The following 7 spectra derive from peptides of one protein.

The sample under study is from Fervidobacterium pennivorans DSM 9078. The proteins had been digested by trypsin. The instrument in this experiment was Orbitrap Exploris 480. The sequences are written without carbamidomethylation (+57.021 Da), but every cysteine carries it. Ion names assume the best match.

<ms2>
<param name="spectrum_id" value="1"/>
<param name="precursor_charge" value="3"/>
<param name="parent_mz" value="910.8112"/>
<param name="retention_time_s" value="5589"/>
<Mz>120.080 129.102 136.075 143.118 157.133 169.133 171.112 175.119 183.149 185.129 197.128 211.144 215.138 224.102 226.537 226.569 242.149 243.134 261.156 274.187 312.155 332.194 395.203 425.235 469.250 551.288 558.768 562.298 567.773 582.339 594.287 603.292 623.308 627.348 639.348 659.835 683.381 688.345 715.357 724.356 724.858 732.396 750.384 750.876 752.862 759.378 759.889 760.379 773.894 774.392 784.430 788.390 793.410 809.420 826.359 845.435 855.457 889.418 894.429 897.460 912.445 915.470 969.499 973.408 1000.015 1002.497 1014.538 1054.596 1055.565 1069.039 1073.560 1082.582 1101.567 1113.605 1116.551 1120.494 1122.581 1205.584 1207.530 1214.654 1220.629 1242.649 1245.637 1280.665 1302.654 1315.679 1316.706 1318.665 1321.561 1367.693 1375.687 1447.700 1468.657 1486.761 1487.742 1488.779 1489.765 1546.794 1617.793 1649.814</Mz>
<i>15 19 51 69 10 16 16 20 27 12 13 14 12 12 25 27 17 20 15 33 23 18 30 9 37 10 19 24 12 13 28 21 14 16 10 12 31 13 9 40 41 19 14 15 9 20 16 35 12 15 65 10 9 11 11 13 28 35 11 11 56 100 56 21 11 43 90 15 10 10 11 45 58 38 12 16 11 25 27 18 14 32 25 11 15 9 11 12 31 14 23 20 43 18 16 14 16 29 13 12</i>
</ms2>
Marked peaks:
261.16 y3
332.19 y4
469.25 y5
582.34 y6
683.38 y7
784.43 y8
915.47 y9
1014.54 y10
1113.61 y11
1242.65 y12
1000.02 y20^2
1280.67 y25^2
171.11 b2
732.40 b7
1116.55 b11
1375.69 b14
688.35 b14^2
1488.78 b15
1617.79 b16
809.42 b16^2
129.10 y1-18
897.46 y9-18
1122.58 b22-18^2
143.12 a2
312.16 internal-PVD
562.30 internal-PVDIH
Likeliest peptide: GIPVDIHPETGTSALEVVMTTLHAGGK (prob. 99%)

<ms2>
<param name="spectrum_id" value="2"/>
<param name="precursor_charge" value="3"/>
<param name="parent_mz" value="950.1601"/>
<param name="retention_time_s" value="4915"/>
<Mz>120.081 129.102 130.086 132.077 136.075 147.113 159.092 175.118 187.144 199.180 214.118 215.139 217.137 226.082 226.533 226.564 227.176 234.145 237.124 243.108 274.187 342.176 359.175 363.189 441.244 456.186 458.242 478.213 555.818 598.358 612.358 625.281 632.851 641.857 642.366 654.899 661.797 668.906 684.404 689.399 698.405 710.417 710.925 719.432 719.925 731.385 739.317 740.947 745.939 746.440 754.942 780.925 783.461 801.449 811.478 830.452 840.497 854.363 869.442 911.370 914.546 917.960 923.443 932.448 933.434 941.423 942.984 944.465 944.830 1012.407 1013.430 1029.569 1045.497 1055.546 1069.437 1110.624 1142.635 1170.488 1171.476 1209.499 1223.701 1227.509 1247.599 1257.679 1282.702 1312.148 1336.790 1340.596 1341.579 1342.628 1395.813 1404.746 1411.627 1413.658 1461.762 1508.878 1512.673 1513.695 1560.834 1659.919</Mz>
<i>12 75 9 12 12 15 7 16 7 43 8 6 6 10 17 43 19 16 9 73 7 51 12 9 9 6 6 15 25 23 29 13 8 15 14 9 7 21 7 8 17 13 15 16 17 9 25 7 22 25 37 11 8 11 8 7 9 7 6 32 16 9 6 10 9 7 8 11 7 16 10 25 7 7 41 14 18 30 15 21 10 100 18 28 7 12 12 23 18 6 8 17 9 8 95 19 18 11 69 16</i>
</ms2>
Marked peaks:
147.11 y1
234.15 y2
363.19 y3
478.21 y4
625.28 y5
739.32 y6
854.36 y7
911.37 y8
456.19 y8^2
1012.41 y9
1069.44 y10
1170.49 y11
1227.51 y12
1340.60 y13
1411.63 y14
1512.67 y15
1247.60 y23^2
227.18 b2
598.36 b5
1110.62 b9
555.82 b9^2
1223.70 b10
612.36 b10^2
1336.79 b11
668.91 b11^2
719.43 b12^2
1508.88 b13
754.94 b13^2
811.48 b14^2
129.10 y1-18
130.09 y1-17
1209.50 y12-18
661.80 y13-18^2
710.42 b12-18^2
745.94 b13-18^2
746.44 b13-17^2
199.18 a2
187.14 internal-IT-28
215.14 internal-IT
120.08 immonium F
Likeliest peptide: LLKNEQIRDIITAIGTGTGDNFDESK (prob. 99%)

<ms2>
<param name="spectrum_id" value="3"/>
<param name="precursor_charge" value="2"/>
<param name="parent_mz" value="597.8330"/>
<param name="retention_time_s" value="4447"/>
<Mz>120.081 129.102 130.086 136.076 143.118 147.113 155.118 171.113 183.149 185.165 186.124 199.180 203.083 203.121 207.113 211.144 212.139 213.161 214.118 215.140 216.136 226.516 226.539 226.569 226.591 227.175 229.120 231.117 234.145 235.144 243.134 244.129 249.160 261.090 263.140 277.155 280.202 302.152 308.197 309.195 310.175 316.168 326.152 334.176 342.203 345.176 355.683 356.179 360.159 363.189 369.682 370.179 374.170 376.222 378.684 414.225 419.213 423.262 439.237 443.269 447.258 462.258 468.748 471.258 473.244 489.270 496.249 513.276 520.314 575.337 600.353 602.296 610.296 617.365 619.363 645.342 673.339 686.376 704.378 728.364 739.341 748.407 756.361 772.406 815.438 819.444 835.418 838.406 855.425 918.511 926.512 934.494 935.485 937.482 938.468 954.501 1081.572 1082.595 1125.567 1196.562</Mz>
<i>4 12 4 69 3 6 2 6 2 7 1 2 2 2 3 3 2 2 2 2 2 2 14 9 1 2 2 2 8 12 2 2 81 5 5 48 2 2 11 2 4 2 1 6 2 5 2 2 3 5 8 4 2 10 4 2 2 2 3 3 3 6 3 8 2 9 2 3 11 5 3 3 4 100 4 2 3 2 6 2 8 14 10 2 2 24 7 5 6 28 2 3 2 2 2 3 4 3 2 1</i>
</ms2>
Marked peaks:
147.11 y1
310.18 y2
423.26 y3
520.31 y4
617.37 y5
748.41 y6
819.44 y7
918.51 y8
1081.57 y9
277.16 b2
376.22 b3
447.26 b4
772.41 b7
129.10 y1-18
130.09 y1-17
249.16 a2
143.12 internal-VA-28
171.11 internal-VA
183.15 internal-PL-28
203.08 internal-AM
211.14 internal-PL
235.14 internal-YV-28
263.14 internal-YV
302.15 internal-VAM
308.20 internal-PPL
326.15 internal-MPP
334.18 internal-YVA
439.24 internal-MPPL
471.26 internal-PPLY
136.08 immonium Y
Likeliest peptide: IYVAMPPLYK (prob. 99%)
Likely interfering peptide: QDIRNEVVMEIVESK, 3+, precursor 596.98. Ions: y2 234.15, y3 363.19, y4 462.26, b4 513.28, y5 575.34, y6 704.38, b6 756.36, y7 835.42, y8 934.49, b8 954.50

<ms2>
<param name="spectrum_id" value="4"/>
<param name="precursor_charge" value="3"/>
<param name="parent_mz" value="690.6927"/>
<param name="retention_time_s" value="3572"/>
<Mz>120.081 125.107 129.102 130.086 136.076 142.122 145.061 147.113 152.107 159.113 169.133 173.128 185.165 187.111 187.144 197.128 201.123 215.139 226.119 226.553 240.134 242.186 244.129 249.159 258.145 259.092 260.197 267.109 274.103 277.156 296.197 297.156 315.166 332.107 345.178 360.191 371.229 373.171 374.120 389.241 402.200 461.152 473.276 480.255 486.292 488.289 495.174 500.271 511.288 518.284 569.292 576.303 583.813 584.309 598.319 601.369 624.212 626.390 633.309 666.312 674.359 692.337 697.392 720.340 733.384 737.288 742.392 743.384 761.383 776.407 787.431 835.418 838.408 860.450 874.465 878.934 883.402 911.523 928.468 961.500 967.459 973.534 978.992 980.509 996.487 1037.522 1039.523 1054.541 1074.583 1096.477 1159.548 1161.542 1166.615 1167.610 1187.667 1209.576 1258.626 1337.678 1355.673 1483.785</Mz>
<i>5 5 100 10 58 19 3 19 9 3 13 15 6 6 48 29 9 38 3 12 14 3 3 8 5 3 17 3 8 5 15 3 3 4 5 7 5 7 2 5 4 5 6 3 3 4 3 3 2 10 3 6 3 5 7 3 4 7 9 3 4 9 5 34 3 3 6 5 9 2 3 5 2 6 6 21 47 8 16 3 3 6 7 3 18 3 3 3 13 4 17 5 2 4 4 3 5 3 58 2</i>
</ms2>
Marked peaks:
147.11 y1
260.20 y2
389.24 y3
518.28 y4
633.31 y5
720.34 y6
883.40 y7
996.49 y8
1159.55 y9
1258.63 y10
1355.67 y11
742.39 y12^2
835.42 y14^2
878.93 y15^2
928.47 y16^2
978.99 y17^2
215.14 b2
911.52 b9
1074.58 b10
1187.67 b11
129.10 y1-18
130.09 y1-17
242.19 y2-18
371.23 y3-18
500.27 y4-18
733.38 y12-18^2
197.13 b2-18
296.20 b3-18
569.29 b6-18
697.39 b7-18
187.14 a2
145.06 internal-SG
173.13 internal-TV-28
201.12 internal-TV
226.12 internal-VSG-18
240.13 internal-EK-18
244.13 internal-VSG
249.16 internal-YL-28
258.15 internal-EK
259.09 internal-EE
274.10 internal-SGE
277.16 internal-YL
297.16 internal-GEK-18
315.17 internal-GEK
332.11 internal-SDE
345.18 internal-TVSG
360.19 internal-PVY
373.17 internal-VSGE
374.12 internal-DEE
402.20 internal-SGEK
461.15 internal-SDEE
473.28 internal-PVYL
488.29 internal-KPVY
495.17 internal-YSDE
136.08 immonium Y
Likeliest peptide: LTVSGEKPVYLYSDEELK (prob. 99%)

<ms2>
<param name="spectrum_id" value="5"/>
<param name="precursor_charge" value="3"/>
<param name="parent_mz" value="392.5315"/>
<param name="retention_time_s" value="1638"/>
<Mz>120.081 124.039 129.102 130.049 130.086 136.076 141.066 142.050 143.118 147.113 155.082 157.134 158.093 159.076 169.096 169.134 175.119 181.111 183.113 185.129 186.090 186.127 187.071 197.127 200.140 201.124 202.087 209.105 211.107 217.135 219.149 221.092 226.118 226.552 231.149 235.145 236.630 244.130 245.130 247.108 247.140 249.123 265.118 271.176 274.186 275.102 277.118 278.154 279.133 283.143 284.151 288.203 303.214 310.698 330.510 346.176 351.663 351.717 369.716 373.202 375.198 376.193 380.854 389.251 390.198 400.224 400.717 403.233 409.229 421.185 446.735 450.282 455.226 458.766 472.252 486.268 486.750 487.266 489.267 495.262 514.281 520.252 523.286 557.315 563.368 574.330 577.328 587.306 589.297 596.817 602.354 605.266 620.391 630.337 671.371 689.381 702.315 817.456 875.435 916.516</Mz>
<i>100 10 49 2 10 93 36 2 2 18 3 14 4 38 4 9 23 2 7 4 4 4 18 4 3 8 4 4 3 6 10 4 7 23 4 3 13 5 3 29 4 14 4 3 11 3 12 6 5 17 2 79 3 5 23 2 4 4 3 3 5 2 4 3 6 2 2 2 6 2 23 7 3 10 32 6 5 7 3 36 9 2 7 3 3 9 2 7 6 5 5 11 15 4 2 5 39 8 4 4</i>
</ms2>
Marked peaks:
175.12 y1
288.20 y2
403.23 y3
589.30 y5
373.20 y6^2
446.74 y7^2
495.26 y8^2
330.51 y8^3
187.07 b2
158.09 y1-17
271.18 y2-17
875.44 y7-17
486.75 y8-17^2
159.08 a2
120.08 immonium F
Likeliest peptide: GEPFRGEDLR (prob. 99%)

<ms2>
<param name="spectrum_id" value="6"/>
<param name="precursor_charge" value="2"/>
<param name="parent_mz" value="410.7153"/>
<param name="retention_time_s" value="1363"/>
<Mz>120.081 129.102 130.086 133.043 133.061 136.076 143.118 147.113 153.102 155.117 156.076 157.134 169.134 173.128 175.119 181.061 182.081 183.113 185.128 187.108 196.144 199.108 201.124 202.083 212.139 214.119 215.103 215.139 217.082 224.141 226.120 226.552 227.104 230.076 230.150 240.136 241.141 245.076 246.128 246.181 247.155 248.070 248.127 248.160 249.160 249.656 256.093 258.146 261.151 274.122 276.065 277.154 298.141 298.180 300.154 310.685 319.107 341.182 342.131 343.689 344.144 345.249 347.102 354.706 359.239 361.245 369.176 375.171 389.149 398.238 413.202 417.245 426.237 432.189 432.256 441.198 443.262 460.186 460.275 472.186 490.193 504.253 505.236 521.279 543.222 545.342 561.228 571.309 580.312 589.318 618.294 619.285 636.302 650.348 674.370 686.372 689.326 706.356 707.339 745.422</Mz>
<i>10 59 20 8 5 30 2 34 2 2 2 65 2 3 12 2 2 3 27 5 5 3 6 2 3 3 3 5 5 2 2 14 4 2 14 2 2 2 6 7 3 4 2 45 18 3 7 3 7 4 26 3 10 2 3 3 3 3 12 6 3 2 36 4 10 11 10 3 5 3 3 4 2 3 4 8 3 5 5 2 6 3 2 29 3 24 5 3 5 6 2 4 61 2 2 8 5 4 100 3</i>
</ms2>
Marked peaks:
147.11 y1
248.16 y2
361.25 y3
521.28 y4
636.30 y5
707.34 y6
185.13 b2
300.15 b3
460.19 b4
129.10 y1-18
130.09 y1-17
230.15 y2-18
504.25 y4-17
618.29 y5-18
689.33 y6-18
157.13 a2
432.19 a4
215.14 internal-IT
246.13 internal-CI-28
248.07 internal-DC-28
274.12 internal-CI
276.07 internal-DC
347.10 internal-ADC
375.17 internal-CIT
389.15 internal-DCI
490.19 internal-DCIT
133.04 immonium C(cam)
Likeliest peptide: LADCITK (prob. 99%)

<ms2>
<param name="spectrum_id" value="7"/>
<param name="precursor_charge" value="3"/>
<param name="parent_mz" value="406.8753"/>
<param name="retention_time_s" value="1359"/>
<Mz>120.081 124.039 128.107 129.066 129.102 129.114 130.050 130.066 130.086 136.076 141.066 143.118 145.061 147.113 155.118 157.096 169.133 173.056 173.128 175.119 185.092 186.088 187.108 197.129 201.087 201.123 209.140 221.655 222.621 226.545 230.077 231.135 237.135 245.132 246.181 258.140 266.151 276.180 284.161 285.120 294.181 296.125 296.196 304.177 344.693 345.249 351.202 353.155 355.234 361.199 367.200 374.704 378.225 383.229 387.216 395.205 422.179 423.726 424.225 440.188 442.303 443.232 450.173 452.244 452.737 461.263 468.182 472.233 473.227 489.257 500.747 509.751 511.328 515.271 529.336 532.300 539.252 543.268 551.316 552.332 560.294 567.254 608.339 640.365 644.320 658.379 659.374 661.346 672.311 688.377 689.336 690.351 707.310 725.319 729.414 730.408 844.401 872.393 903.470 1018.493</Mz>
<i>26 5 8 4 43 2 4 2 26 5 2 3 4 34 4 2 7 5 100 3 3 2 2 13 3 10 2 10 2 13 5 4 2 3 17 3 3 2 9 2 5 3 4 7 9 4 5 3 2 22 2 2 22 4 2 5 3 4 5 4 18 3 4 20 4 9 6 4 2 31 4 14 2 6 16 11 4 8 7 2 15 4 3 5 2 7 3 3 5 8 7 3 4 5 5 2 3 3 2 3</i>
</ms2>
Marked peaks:
147.11 y1
294.18 y2
351.20 y3
551.32 y5
688.38 y6
344.69 y6^2
423.73 y8^2
903.47 y9
1018.49 y10
509.75 y10^2
201.12 b2
129.10 y1-18
130.09 y1-17
443.23 y9-18^2
500.75 y10-18^2
173.13 a2
230.08 internal-DGG
353.16 internal-GGTH
395.21 internal-GTHV
120.08 immonium F
Likeliest peptide: TVDGGTHVTGFK (prob. 99%)

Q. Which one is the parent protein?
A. DNA gyrase subunit B (gyrB, H9UCD7).

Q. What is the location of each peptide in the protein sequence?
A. GIPVDIHPETGTSALEVVMTTLHAGGK (85-111), TVDGGTHVTGFK (281-292), GEPFRGEDLR (311-320), LADCITK (412-418), LLKNEQIRDIITAIGTGTGDNFDESK (466-491), IYVAMPPLYK (531-540), LTVSGEKPVYLYSDEELK (541-558).

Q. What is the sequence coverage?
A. 110 of 641 residues; coverage 17%.